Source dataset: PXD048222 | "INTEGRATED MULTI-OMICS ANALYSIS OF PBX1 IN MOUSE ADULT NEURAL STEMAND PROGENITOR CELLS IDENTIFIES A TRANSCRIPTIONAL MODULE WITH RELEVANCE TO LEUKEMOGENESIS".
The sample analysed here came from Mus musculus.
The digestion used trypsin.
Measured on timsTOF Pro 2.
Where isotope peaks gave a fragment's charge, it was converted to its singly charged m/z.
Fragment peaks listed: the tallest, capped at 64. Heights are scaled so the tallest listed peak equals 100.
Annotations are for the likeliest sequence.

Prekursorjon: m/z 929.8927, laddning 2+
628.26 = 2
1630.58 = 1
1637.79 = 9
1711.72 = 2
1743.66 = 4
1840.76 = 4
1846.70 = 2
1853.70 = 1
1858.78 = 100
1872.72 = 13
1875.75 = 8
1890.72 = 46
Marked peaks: b15 1711.72; parent 1858.78
Assignment: DGQVINETSQHHDDLE + a sodium ion in place of a proton (+21.982 Da) (site open)
How sure: outside chance
Neutral mass: 1857.771 Da